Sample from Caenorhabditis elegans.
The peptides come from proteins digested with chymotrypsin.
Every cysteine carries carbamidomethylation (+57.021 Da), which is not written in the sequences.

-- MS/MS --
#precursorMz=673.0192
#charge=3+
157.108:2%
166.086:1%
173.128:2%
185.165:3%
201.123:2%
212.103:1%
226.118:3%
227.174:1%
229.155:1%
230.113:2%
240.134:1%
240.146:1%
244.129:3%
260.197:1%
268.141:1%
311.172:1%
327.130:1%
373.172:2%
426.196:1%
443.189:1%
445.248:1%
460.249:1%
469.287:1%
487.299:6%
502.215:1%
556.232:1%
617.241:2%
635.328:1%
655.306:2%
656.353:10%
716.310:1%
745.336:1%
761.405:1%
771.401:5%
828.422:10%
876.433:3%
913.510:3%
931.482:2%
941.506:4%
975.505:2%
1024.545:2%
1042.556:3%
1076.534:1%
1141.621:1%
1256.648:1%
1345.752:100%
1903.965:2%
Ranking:
1. IVERSADGLTVDKEEDKL, 0.90
Modifications: none
Monoisotopic mass: 2016.0375 Da
Matched intensity: 21%
Bond coverage: 8 of 17
From protein: Short/branched chain specific acyl-CoA dehydrogenase, mitochondrial (acdh-1, H2KZG6)
Protein positions: 227-244
Organism: Caenorhabditis elegans
Order not shown by the fragments: V2-D7, K13-D16, K17-L18
Fragment assignments:
mz,ion
185.165,a2
260.197,y2
635.328,y17^3+
761.405,y6
771.401,b7
828.422,b8
876.433,y7
913.510,a9
941.506,b9
975.505,y8
1024.545,b10-H2O
1042.556,b10
1141.621,b11
1256.648,b12
1903.965,y17